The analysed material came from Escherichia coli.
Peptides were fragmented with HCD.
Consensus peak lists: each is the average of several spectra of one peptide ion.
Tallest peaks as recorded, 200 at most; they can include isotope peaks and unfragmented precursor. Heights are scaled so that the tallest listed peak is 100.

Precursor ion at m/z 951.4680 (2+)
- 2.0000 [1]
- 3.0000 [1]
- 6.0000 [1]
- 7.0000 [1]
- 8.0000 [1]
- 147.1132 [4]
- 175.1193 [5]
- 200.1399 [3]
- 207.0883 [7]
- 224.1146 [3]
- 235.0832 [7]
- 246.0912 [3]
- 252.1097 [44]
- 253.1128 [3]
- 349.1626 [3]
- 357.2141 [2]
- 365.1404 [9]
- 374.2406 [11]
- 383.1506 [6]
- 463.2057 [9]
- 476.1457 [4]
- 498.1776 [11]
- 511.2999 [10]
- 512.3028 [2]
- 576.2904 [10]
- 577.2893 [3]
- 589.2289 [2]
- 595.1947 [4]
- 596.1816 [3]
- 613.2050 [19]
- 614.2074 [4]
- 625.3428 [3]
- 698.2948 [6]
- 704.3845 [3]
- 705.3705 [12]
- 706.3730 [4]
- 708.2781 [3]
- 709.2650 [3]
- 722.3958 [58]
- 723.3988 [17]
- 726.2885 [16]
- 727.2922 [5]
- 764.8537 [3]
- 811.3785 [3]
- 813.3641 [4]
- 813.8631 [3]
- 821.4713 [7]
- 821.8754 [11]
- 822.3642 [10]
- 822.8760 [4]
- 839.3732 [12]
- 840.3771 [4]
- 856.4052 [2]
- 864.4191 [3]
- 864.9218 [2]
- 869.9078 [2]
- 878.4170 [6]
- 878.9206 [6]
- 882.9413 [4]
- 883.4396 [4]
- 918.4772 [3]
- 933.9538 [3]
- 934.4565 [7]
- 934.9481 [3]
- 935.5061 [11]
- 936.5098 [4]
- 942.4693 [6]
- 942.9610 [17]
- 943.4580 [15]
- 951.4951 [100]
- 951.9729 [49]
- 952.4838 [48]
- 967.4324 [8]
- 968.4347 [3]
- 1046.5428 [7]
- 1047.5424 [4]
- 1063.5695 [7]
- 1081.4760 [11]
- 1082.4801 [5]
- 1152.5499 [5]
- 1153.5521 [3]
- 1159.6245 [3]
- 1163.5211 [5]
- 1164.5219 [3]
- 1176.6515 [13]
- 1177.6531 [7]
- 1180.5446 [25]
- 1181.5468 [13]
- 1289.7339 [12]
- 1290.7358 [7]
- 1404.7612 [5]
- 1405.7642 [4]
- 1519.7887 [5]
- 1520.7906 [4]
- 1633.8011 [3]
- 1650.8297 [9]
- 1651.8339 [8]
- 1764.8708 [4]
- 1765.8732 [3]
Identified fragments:
147.1132	y1
374.2406	y3
511.2999	y4
625.3428	y5
722.3958	y6
821.4713	y7
935.5061	y8
1063.5695	y9
1176.6515	y10
1289.7339	y11
1404.7612	y12
1519.7887	y13
1650.8297	y14
1764.8708	y15
882.9413	y15^2+
252.1097	b2
383.1506	b3
498.1776	b4
613.2050	b5
726.2885	b6
839.3732	b7
967.4324	b8
1081.4760	b9
1180.5446	b10
764.8537	b13^2+
821.8754	b14^2+
878.4170	b15^2+
357.2141	y3-NH3
705.3705	y6-NH3
918.4772	y8-NH3
1046.5428	y9-NH3
1159.6245	y10-NH3
1633.8011	y14-NH3
235.0832	b2-NH3
365.1404	b3-H2O
595.1947	b5-H2O
596.1816	b5-NH3
708.2781	b6-H2O
709.2650	b6-NH3
1163.5211	b10-NH3
813.3641	b14-NH3^2+
869.9078	b15-NH3^2+
224.1146	a2
698.2948	a6
811.3785	a7
1152.5499	a10
942.4693	p-H2O^2+
942.9610	p-NH3^2+
246.0912	internal NM
349.1626	internal PNH
463.2057	internal PNHN
476.1457	internal NMDD
576.2904	internal PNHNI
253.1128	b2 M+1
512.3028	y4 M+1
577.2893	internal PNHNI M+1
614.2074	b5 M+1
706.3730	y6-NH3 M+1
723.3988	y6 M+1
727.2922	b6 M+1
813.8631	b14-NH3^2+ M+1
822.3642	b14^2+ M+1
822.8760	b14^2+ M+2
840.3771	b7 M+1
878.9206	b15^2+ M+1
883.4396	y15^2+ M+1
936.5098	y8 M+1
943.4580	p-NH3^2+ M+1
968.4347	b8 M+1
1047.5424	y9-NH3 M+1
1082.4801	b9 M+1
1153.5521	a10 M+1
1164.5219	b10-NH3 M+1
1177.6531	y10 M+1
1181.5468	b10 M+1
1290.7358	y11 M+1
1405.7642	y12 M+1
1520.7906	y13 M+1
1651.8339	y14 M+1
1765.8732	y15 M+1
Proposed peptides:
1) HNMDDILQNVPNHNIK (confidence 99%)
Mods: none; Monoisotopic mass: 1900.9214 Da; Share of listed intensity explained: 73%; Bond coverage: 15 of 15; Protein: NAD-dependent malic enzyme (maeA, P26616); Location: 133-148; Residues whose order the peaks leave open: none